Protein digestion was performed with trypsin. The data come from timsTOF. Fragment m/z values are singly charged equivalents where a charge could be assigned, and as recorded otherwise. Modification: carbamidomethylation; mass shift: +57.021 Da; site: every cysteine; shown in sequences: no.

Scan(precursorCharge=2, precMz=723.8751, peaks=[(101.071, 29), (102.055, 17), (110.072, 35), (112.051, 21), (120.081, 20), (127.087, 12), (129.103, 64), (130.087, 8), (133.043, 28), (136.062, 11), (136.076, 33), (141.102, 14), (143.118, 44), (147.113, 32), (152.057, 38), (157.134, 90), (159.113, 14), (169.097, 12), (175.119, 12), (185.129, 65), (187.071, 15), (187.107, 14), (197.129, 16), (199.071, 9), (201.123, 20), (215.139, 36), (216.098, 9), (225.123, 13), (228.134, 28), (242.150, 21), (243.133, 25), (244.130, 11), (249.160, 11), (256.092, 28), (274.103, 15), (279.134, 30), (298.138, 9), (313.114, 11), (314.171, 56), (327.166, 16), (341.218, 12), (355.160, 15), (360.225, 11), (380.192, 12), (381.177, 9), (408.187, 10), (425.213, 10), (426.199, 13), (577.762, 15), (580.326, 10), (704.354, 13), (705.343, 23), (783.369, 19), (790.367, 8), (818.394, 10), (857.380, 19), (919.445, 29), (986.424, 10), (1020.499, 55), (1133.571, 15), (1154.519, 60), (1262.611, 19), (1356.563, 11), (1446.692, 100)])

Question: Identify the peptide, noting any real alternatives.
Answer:
  AIEITTNSQEAAAK, probability 0.99

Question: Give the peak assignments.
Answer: y1 147.113, y4 360.225, y7 704.354, y8 818.394, y9 919.445, y10 1020.499, y11 1133.571, y12 1262.611, b2 185.129, b3 314.171, y1-H2O 129.103, y1-NH3 130.087, y2-NH3 201.123, a2 157.134, imm(Q) 101.071, imm(E) 102.055